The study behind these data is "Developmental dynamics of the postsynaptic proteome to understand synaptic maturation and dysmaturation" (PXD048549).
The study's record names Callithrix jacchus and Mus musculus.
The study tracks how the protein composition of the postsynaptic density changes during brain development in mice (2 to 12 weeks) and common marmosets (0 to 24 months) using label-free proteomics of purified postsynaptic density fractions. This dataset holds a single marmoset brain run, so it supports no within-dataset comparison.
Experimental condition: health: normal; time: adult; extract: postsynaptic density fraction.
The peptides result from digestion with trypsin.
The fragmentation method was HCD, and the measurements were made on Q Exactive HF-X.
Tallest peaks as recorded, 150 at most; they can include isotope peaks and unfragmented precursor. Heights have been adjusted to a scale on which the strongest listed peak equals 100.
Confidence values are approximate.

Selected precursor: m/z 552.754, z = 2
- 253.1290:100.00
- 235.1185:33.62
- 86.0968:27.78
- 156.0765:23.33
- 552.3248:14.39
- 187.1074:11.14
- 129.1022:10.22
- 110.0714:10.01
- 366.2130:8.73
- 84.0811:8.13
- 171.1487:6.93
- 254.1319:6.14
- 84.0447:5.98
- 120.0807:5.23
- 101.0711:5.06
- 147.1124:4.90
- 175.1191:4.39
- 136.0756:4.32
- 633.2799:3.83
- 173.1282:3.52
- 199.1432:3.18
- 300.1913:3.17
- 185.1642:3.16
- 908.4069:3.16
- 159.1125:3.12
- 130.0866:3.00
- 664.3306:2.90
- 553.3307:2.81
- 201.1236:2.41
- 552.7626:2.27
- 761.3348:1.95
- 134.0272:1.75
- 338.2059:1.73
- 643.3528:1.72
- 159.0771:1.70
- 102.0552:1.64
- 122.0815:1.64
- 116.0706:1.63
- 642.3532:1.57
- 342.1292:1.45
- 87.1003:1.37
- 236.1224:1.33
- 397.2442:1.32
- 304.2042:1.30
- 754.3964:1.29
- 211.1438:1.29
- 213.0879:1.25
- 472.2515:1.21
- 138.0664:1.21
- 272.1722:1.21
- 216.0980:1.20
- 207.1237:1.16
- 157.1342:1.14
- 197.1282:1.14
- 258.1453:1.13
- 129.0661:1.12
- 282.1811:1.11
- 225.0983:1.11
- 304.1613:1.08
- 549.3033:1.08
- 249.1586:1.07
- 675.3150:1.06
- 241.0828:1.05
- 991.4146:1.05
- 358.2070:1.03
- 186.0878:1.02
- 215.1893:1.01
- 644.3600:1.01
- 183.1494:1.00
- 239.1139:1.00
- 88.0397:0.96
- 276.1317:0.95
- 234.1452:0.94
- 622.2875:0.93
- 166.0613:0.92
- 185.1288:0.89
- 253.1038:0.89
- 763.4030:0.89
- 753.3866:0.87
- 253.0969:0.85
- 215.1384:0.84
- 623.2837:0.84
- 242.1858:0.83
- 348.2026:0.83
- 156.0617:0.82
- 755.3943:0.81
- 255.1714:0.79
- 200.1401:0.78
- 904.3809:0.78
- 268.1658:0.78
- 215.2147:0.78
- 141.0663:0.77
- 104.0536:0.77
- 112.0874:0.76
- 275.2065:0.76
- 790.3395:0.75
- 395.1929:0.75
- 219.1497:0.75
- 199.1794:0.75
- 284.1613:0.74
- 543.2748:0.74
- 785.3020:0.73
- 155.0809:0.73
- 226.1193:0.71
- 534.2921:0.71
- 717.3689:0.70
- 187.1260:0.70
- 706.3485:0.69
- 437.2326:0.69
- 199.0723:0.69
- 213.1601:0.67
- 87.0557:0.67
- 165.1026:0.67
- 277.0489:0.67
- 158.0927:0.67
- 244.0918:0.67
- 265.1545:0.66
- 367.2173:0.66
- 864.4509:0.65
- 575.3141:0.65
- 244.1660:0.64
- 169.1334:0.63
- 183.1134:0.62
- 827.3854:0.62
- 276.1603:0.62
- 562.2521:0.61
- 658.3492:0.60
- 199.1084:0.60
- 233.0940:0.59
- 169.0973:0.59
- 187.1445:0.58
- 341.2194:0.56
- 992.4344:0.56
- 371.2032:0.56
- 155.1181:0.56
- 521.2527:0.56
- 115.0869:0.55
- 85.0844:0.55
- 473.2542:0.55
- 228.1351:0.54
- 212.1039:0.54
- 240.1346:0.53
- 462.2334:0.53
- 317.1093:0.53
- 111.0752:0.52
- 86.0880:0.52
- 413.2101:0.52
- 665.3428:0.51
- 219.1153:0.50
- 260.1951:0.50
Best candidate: ISNDC[Carboxymethyl]ELPR
Match confidence: probable
Molecular formula: C44H73N13O18S | Calculated mass: 1103.4917 Da | Explained intensity: 13% | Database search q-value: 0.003
Labelled peaks: [(84.0447, "E-H2O immonium"), (86.0968, "L/I immonium"), (87.0557, "N immonium"), (87.1003, "L/I immonium isotope"), (88.0397, "D immonium"), (102.0552, "E immonium"), (112.0874, "R-NH3 immonium"), (158.0927, "y1-NH3"), (173.1282, "a2"), (175.1191, "y1"), (183.1134, "b2-H2O"), (201.1236, "b2"), (272.1722, "y2"), (675.3150, "y5"), (790.3395, "y6"), (904.3809, "y7"), (991.4146, "y8")]
Probably mixed in: KYNTDC[Carboxymethyl]VQGLTHSK, 3+, precursor 551.26. Ions: y1 147.1124, y2 234.1452, y3 371.2032, y4 472.2515, b5 622.2875, y6 642.3532